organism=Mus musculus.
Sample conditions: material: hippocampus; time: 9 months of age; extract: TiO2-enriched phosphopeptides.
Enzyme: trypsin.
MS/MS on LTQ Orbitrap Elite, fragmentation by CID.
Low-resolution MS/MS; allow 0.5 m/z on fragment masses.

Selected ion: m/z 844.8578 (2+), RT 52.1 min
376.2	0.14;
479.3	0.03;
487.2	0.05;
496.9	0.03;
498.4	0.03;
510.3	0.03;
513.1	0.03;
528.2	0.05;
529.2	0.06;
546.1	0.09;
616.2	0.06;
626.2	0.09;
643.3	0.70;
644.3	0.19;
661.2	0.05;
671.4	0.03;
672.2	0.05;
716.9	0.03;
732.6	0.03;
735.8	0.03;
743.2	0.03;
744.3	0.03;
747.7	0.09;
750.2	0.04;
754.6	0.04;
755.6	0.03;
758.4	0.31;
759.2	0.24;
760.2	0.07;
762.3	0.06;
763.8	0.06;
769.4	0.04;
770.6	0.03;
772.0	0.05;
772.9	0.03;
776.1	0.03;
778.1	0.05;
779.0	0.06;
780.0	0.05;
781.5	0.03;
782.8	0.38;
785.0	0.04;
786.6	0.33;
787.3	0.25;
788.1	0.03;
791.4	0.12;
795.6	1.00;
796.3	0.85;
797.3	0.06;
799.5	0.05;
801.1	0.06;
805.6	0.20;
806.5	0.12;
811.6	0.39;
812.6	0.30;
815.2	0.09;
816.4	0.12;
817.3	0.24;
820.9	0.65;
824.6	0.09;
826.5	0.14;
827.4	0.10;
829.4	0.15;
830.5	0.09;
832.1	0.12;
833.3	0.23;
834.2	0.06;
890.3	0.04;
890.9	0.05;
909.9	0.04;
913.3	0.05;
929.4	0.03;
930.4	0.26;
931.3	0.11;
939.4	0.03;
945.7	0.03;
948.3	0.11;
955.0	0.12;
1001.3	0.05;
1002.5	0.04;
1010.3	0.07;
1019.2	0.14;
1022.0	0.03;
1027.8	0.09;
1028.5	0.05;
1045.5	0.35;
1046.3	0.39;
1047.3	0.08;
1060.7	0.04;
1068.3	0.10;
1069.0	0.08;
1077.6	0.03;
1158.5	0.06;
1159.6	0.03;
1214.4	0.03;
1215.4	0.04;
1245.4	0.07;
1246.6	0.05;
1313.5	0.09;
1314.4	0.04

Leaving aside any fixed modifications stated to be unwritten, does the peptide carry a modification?
Yes. Modification entry: oxidation on M1 and phosphorylation on S2.

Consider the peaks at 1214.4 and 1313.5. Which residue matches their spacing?
That is a gap of 99.1, so it matches valine (V) (residue mass 99.1).

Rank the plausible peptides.
- M[Oxidation]S[Phospho]ESLDTADPAVTGAK (good, 90%)
- M[Oxidation]SES[Phospho]LDTADPAVTGAK (speculative, 5%)

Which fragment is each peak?
| m/z | ion |
|---|---|
| 376.2 | y4 |
| 513.1 | b4-H2O |
| 528.2 | y6-H2O |
| 616.2 | a5 |
| 626.2 | b5-H2O |
| 643.3 | y7 |
| 661.2 | b6-H3PO4 |
| 758.4 | y8 |
| 759.2 | b6 |
| 760.2 | b6 M+1 |
| 762.3 | b7-H3PO4 |
| 795.6 | parent-H3PO4(2+) |
| 829.4 | y9 |
| 830.5 | y9 M+1 |
| 833.3 | b8-H3PO4 |
| 834.2 | b8-H3PO4 M+1 |
| 913.3 | b8-H2O |
| 930.4 | y10 |
| 931.3 | b8 |
| 948.3 | b9-H3PO4 |
| 1028.5 | y11-NH3 |
| 1045.5 | y11 |
| 1046.3 | b9 |
| 1047.3 | b9 M+1 |
| 1158.5 | y12 |
| 1159.6 | y12 M+1 |
| 1214.4 | b11 |
| 1215.4 | b12-H3PO4 |
| 1313.5 | b12 |
| 1314.4 | b12 M+1 |

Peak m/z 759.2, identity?
You are looking at b6 at m/z 759.2, which corresponds to the first 6 residues (MSESLD), charge 1+.